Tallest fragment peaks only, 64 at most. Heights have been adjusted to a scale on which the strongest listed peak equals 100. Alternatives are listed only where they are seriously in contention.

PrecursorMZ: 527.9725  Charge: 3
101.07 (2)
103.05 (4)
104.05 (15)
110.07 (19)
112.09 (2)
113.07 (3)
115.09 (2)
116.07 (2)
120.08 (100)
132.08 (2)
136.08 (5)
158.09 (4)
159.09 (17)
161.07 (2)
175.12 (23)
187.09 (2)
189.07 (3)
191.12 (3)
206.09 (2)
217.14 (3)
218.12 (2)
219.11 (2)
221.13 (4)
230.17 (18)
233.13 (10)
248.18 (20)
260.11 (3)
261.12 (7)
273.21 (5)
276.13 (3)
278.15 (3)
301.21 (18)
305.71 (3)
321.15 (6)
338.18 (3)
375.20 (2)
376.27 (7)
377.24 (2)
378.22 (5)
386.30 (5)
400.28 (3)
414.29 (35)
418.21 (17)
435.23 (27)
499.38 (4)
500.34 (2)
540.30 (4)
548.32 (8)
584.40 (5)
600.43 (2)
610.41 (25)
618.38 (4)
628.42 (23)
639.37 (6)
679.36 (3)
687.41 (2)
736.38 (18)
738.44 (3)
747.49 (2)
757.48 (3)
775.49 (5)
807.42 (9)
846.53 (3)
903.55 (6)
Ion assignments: y1+ +R 175.12 | y2+ +Y 338.18 | y3+ +P 435.23 | y3++ 218.12 | y4+ +I 548.32 | y5+ +M 679.36 | y6+ +G 736.38 | y7+ +A 807.42 | b1+ +(tmt)-A 301.21 | b2+ +L 414.29 | b4+ +IT 628.42 | b5+ +F 775.49 | b6+ +A 846.53 | b7+ +G 903.55 | y1-NH3+ 158.09 | y2-NH3+ 321.15 | y3-NH3+ 418.21 | b4-H2O+ 610.41 | b5-H2O+ 757.48 | a1+ 273.21 | a2+ 386.30 | a3+ 499.38 | a4+ 600.43 | a5+ 747.49 | int. GM-CO 161.07 | int. GM 189.07 | int. FA-CO 191.12 | int. FA 219.11 | int. PY-CO 233.13 | int. AGM 260.11 | int. PY 261.12 | int. FAG 276.13 | imm M 104.05 | imm R-NH3 112.09 | imm F 120.08 | imm Y 136.08 | tag ion 230.17
Ranking: {"(tmt)-ALITFAGMIPYR": "high, 99%"}
Monoisotopic mass: 1580.8952 Da
Precursor mass error: +0.3 ppm
Share of listed intensity explained: 76%
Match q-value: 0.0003
Source protein: Nuclear pore complex protein Nup93 (Nup93, Q8BJ71)

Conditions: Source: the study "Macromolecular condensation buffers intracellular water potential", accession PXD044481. Organism: Mus musculus. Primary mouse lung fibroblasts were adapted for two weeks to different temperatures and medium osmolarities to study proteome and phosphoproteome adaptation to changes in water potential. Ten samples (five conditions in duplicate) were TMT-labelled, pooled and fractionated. Experimental condition: material: primary lung fibroblasts; tmt channels: control, hypoosmotic, hyperosmotic, low temperature, high temperature (duplicates) mixed in one run. Protease for the digest: trypsin. Recorded with HCD fragmentation (instrument: Q Exactive).